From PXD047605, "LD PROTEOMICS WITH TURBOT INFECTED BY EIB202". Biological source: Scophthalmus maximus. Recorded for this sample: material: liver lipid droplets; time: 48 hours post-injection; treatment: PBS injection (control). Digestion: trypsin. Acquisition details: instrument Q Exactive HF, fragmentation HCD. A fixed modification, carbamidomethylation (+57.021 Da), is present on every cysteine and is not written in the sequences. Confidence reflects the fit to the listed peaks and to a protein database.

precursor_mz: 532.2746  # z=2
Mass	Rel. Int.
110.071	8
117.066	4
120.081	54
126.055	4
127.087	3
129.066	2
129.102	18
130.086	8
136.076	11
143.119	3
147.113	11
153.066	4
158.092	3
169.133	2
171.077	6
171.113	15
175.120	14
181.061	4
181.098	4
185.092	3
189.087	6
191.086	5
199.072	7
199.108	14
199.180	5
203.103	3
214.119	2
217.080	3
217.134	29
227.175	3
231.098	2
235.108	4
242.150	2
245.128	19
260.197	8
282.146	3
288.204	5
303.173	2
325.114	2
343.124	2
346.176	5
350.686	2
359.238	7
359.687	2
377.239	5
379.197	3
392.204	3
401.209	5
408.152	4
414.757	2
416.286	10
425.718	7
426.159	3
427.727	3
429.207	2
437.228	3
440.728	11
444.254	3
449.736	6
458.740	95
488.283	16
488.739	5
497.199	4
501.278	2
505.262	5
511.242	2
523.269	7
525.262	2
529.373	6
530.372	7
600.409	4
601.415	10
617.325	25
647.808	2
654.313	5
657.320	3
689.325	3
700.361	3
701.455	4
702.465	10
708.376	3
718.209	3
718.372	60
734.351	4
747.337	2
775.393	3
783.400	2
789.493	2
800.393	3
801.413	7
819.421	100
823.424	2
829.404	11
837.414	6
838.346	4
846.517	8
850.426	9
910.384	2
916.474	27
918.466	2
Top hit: FPTTEEALR
Assignment confidence: secure
Calculated mass: 1062.5346 Da
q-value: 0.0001
Species: Scophthalmus maximus
Measured neutral mass: 1062.535 Da
Order not shown by the fragments: none
Peak labels: 819.421: y7, 458.740: y8++, 718.372: y6, 120.081: immonium F, 217.134: a2, 916.474: y8, 617.325: y5, 245.128: b2, 488.283: y4, 171.113: int. PT-CO, 175.120: y1, 199.108: int. PT, 801.413: y7-H2O, 523.269: precursor-H2O++, 359.238: y3, 449.736: y8-H2O++, 288.204: y2, 401.209: y7-H2O++, 346.176: b3, 181.098: int. PT-H2O, 185.092: int. TT-H2O, 158.092: y1-NH3, 203.103: int. TT, 700.361: y6-H2O, 231.098: int. TE, 350.686: y6-H2O++, 359.687: y6++
Likely interfering peptide: ESGSTAIGVLK/2 at m/z 531.29, with 147.113: y1, 217.080: b2, 260.197: y2, 416.286: y4, 529.373: y5, 600.409: y6, 701.455: y7